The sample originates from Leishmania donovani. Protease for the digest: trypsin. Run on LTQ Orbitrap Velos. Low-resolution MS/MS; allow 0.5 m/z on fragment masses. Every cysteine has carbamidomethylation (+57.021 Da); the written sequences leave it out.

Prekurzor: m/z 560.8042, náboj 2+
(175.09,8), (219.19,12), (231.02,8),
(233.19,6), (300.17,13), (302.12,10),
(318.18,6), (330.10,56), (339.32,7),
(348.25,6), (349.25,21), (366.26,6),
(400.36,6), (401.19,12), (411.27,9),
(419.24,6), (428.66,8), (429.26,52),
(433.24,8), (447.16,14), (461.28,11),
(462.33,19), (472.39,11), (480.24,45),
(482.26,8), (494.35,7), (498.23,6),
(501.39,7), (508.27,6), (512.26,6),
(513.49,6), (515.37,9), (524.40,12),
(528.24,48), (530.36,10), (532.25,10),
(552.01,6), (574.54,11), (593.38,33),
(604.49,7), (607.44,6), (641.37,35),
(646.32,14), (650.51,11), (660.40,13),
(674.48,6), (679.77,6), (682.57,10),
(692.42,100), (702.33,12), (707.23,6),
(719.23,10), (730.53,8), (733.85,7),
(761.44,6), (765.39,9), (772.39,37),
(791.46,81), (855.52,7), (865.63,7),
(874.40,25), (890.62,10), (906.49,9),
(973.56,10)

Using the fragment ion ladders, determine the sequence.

Precursor m/z 560.8042, charge 2+, neutral mass 1119.594 Da.

y ions read from the C-terminal end; the starting point is water plus a proton (19.018):
y(n) 349.25: +330.23 = an unassigned stretch
y(n) 480.24: +130.99 = M
y(n) 593.38: +113.14 = L/I
y(n) 692.42: +99.04 = V
y(n) 791.46: +99.04 = V
y(n) 890.62: +99.16 = V
Subtract the last y ion from the whole peptide (MH+): 229.98 = a mass that would fit D + D, or E + T, or M + V

Here is the b series, read from the N-terminus and starting from a proton (1.007):
b2 231.02: +230.01 = a mass that would fit D + D, or E + T, or M + V
b3 330.10: +99.08 = V
b4 429.26: +99.16 = V
b5 528.24: +98.98 = V
b6 641.37: +113.13 = L/I
b7 772.39: +131.02 = M
Step from the last b ion to MH+ less water: 330.20 = an unassigned stretch

Sequence with mass gaps: <230.01>VVVLM<330.23>. L = Leu or Ile.

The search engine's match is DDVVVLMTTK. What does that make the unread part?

Gap 230.01 -> DD (230.054)
Gap 330.23 -> TTK (330.190)
The peptide's calculated mass is 1119.585 Da.

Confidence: 99%
Peak labels: y3 = 349.25; y4 = 480.24; y5 = 593.38; y6 = 692.42; y7 = 791.46; y8 = 890.62; b2 = 231.02; b3 = 330.10; b4 = 429.26; b5 = 528.24; b6 = 641.37; b7 = 772.39; y4-H2O = 462.33; y6-H2O = 674.48; b4-H2O = 411.27; b8-H2O = 855.52; a3 = 302.12; a4 = 401.19; precursor-H2O^2+ = 552.01